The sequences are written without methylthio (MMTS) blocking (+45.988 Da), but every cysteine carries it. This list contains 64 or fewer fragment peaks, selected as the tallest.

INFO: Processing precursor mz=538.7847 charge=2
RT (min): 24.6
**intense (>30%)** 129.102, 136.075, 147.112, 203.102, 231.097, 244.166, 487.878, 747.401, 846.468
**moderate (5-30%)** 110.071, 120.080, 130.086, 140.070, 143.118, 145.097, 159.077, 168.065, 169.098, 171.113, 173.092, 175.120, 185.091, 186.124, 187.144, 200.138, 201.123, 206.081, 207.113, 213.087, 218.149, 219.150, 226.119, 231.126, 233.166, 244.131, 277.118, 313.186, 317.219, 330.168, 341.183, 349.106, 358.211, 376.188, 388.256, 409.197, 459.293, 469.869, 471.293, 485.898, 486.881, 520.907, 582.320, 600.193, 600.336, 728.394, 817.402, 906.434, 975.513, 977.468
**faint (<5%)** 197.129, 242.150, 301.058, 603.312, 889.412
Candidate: TEVFELNPK 99%
Modifications: none
Molecular formula: C49H77N11O16
Intensity explained: 53%
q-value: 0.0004
Measured neutral mass: 1075.555 Da
Order taken from the database: none
Matched peaks: 147.112: y1, 244.166: y2, 358.211: y3, 471.293: y4, 600.336: y5, 747.401: y6, 846.468: y7, 975.513: y8, 231.097: b2, 330.168: b3, 129.102: y1-H2O, 130.086: y1-NH3, 341.183: y3-NH3, 582.320: y5-H2O, 213.087: b2-H2O, 203.102: a2, 277.118: int(FE), 376.188: int(EVF), 120.080: immonium F

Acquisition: Digestion of the proteins employed trypsin. Instrument = Orbitrap Exploris 480; fragmentation = HCD.